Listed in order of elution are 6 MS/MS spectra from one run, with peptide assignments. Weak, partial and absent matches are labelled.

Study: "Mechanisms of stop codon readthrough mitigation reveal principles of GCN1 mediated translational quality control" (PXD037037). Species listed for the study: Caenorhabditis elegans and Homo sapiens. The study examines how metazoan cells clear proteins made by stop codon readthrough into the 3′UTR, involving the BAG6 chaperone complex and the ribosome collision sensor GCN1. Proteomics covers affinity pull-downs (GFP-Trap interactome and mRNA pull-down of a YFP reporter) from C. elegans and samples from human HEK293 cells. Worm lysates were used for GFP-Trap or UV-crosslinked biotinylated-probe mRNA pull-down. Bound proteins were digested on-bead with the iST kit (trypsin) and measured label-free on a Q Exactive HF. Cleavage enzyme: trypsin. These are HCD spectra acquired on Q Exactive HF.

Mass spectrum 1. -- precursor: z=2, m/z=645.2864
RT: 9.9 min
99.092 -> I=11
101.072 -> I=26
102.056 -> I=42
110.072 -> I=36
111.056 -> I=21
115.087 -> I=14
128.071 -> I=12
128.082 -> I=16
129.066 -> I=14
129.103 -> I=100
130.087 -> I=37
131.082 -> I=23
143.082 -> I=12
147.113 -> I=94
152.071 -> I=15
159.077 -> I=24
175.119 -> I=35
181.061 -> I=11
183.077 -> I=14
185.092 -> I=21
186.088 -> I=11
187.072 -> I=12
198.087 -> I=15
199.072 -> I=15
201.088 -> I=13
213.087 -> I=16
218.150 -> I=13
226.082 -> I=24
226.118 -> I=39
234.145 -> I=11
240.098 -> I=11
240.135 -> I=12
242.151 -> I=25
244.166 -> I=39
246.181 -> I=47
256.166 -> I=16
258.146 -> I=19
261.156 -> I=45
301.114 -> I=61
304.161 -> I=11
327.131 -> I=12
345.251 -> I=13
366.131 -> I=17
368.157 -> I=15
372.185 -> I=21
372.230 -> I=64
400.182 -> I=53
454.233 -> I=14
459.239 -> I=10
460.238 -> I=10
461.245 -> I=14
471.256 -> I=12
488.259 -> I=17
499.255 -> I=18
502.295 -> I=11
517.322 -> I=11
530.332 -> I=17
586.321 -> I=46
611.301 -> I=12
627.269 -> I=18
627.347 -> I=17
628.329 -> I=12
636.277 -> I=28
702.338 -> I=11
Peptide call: QNESENSEPQK
P(correct): 40%
Peak annotations: 101.072 [a1], 102.056 [imm. E], 129.103 [y1-H2O], 130.087 [y1-NH3], 147.113 [y1], 226.082 [b2-NH3], 258.146 [y2-NH3], 372.230 [y3], 636.277 [parent-H2O(2+)], 702.338 [y6]

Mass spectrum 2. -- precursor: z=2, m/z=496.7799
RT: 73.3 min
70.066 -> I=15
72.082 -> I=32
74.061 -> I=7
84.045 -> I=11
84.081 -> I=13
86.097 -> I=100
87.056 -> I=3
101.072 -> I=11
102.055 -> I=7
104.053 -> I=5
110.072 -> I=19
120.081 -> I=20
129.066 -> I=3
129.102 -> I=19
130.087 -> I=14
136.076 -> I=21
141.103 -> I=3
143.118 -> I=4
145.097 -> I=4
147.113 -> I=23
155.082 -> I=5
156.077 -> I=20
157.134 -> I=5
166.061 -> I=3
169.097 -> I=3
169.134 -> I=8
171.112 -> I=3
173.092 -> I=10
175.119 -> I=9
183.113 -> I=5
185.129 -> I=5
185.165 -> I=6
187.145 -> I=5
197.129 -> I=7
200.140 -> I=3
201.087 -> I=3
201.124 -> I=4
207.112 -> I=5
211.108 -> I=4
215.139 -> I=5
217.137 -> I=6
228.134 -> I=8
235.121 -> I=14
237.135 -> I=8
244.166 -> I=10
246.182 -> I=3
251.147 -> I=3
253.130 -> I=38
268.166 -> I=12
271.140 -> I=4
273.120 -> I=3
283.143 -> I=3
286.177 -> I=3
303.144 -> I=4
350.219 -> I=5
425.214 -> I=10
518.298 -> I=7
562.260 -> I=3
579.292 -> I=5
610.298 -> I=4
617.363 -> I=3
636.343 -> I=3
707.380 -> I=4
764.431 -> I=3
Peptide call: INFVTGNVK via the M+1 peak
P(correct): 55%
Peak annotations: 72.082 [imm. V], 74.061 [imm. T], 84.081 [imm. K-NH3], 86.097 [imm. L/I], 87.056 [imm. N], 120.081 [imm. F], 129.102 [y1-H2O], 130.087 [y1-NH3], 147.113 [y1], 200.140 [a2], 211.108 [b2-NH3], 228.134 [b2], 246.182 [y2], 271.140 [GNV internal], 273.120 [TGN internal], 518.298 [y5], 617.363 [y6], 764.431 [y7]

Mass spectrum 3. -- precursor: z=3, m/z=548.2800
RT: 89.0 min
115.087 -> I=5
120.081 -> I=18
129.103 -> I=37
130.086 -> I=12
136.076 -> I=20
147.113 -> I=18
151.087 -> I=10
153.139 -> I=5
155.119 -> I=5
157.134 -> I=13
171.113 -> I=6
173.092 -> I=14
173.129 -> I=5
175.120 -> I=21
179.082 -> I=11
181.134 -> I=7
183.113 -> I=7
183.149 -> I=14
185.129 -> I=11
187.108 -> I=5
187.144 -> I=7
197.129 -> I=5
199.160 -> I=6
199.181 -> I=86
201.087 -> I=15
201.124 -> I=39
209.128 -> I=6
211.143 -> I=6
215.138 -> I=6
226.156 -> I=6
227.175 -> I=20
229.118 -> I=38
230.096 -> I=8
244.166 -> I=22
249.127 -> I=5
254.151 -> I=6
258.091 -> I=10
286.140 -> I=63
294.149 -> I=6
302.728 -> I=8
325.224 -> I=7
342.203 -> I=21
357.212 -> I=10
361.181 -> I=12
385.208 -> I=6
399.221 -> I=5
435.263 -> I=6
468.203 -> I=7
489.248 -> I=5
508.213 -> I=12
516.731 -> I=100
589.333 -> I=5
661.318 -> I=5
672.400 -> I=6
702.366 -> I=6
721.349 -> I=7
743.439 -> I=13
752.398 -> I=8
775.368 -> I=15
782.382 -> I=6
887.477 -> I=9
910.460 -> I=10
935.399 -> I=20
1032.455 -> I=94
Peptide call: LIDIGVPC[Carbamidomethyl]NNK[Carboxymethyl]GER
P(correct): 75%
Peak annotations: 171.113 [IG internal], 175.120 [y1], 197.129 [VP internal], 199.181 [a2], 201.124 [ID-CO internal], 227.175 [b2], 229.118 [ID internal], 230.096 [PC[Carbamidomethyl]-CO internal], 254.151 [GVP internal], 258.091 [PC[Carbamidomethyl] internal], 286.140 [DIG internal], 342.203 [b3], 361.181 [y3], 385.208 [DIGV internal], 399.221 [IDIG internal], 468.203 [y7(2+)], 508.213 [y8-NH3(2+)], 516.731 [y8(2+)], 661.318 [y5], 775.368 [y6], 935.399 [y7], 1032.455 [y8]

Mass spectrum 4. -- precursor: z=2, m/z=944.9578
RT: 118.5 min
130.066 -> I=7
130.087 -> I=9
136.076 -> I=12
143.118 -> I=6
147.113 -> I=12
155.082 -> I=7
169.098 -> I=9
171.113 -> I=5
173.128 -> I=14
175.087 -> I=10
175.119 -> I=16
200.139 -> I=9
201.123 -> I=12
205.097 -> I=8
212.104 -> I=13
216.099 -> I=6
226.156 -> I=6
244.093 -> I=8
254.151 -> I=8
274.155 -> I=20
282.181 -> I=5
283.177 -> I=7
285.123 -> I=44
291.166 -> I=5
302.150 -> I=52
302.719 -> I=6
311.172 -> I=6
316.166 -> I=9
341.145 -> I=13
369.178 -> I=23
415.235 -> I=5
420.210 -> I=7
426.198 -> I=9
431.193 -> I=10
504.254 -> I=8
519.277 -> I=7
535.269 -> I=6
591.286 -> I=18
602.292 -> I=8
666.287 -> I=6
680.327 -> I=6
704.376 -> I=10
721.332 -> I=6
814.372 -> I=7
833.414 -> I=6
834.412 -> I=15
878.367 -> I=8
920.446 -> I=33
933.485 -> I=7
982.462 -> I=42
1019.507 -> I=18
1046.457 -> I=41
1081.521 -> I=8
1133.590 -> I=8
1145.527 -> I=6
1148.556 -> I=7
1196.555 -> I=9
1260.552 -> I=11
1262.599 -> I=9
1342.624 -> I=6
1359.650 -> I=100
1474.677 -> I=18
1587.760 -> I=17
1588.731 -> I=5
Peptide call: VW[Oxidation]LDPNEVSEISGANSR
P(correct): 75%
Peak annotations: 173.128 [IS-CO internal], 175.119 [y1], 201.123 [IS internal], 212.104 [PN internal], 216.099 [SGA internal], 244.093 [NE internal], 274.155 [a2], 302.150 [b2], 316.166 [W[Oxidation]L internal], 341.145 [PNE internal], 415.235 [b3], 431.193 [W[Oxidation]LD internal], 504.254 [y5], 591.286 [y6], 680.327 [y13(2+)], 704.376 [y7], 833.414 [y8], 920.446 [y9], 1019.507 [y10], 1148.556 [y11], 1262.599 [y12], 1342.624 [y13-NH3], 1359.650 [y13], 1474.677 [y14], 1587.760 [y15]

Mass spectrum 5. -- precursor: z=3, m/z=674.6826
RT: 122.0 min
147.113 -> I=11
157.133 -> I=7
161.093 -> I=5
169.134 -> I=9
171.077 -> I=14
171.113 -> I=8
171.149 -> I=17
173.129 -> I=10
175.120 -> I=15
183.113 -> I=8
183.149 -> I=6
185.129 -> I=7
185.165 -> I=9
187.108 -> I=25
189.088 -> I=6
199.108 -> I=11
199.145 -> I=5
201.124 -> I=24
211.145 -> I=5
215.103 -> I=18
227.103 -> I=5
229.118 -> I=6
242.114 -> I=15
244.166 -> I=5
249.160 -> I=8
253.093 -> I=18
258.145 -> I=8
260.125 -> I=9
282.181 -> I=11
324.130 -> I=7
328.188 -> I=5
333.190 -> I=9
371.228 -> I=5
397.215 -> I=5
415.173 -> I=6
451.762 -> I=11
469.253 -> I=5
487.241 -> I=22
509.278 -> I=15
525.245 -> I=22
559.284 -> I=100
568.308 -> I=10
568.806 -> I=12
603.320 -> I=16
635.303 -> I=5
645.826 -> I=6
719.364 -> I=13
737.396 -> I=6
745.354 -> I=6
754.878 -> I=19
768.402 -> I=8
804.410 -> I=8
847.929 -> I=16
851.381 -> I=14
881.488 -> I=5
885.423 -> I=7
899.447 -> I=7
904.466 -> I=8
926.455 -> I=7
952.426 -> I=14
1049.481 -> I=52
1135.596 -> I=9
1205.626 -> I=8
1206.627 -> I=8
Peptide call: DVLSVAFSADN[Deamidated]RQIVSGSR
P(correct): 95%
Chemical formula: C85H140N26O31; Error: +4.0 ppm; Matched intensity: 25%; Organism: Caenorhabditis elegans
Peak annotations: 175.120 [y1], 187.108 [a2], 215.103 [b2], 258.145 [SVA internal], 328.188 [b3], 371.228 [LSVA internal], 397.215 [b4-H2O], 451.762 [y8(2+)], 509.278 [y9(2+)], 603.320 [y17(3+)], 645.826 [y12(2+)], 719.364 [y13(2+)], 754.878 [y14(2+)], 804.410 [y15(2+)], 847.929 [y16(2+)], 904.466 [y17(2+)]

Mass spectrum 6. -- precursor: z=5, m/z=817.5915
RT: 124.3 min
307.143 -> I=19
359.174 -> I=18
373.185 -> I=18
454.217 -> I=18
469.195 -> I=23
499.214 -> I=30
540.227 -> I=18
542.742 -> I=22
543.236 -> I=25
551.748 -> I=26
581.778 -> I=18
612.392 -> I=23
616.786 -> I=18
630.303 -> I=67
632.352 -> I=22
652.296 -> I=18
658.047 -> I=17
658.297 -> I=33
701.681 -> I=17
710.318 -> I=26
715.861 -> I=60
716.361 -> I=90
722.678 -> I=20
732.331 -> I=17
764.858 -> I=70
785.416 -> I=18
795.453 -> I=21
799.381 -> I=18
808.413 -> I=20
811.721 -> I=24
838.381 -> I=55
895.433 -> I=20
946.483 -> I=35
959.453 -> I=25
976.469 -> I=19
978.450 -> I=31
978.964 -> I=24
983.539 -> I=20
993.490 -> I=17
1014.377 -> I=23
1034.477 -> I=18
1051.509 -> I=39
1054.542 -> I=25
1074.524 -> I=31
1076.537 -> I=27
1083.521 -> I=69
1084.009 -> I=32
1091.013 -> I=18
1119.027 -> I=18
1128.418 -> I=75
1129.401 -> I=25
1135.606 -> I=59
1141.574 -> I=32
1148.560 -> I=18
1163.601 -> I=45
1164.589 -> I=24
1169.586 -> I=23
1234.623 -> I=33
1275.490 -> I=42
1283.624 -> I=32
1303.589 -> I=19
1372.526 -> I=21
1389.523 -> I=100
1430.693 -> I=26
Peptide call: AAAPEKPDAEHDAPQFIEPLDSIDRM[Oxidation]EFQSAHFQTK via the M+1 peak
P(correct): 55%
Peak annotations: 373.185 [b11(3+)], 616.786 [b12(2+)], 652.296 [b13(2+)], 722.678 [y18(3+)], 764.858 [b15(2+)], 838.381 [b16(2+)], 946.483 [y8], 959.453 [b18(2+)], 978.450 [y16(2+)], 1074.524 [y18-H2O(2+)], 1076.537 [y9-NH3], 1083.521 [y18(2+)], 1303.589 [b13]